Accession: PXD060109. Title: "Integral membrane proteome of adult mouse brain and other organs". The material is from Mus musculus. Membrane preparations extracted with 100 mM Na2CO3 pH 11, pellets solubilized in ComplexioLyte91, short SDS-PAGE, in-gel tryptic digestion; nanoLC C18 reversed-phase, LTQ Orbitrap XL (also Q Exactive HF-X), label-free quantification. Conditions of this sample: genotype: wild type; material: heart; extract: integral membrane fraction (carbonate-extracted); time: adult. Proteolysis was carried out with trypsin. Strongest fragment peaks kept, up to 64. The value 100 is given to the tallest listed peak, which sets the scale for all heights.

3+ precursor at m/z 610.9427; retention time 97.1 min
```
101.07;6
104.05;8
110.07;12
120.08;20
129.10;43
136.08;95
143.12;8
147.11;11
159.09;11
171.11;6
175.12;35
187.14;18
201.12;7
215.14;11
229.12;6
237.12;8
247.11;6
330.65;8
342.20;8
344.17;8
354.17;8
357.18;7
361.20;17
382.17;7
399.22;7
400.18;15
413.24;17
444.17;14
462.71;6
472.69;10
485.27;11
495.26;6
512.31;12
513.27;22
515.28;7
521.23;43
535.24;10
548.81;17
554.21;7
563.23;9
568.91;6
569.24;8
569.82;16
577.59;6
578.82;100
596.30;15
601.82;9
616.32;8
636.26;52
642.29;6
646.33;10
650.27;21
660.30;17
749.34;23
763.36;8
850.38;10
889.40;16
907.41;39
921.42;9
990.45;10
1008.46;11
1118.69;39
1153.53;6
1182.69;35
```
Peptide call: [+27.9949]-KGADIM[+15.9949]YTGTLDC[+57.0215]WR
Estimated confidence: 0.55
Next best: n/a
Fragment assignments:
imm. M 104.05
a1 129.10
imm. Y 136.08
imm. W 159.09
y1 175.12
int TL-CO 187.14
int DI-CO 201.12
int TL 215.14
int DI 229.12
b6^2 330.65
y2-NH3 344.17
int GADI 357.18
y2 361.20
b4-H2O 382.17
b4 400.18
b8^2 462.71
a5 485.27
b5-H2O 495.26
b5 513.27
y3 521.23
b6-CH4SO 596.30
y4 636.26
b6-H2O 642.29
b6 660.30
y5 749.34
y6 850.38
y7-H2O 889.40
y7 907.41
y8-H2O 990.45
y8 1008.46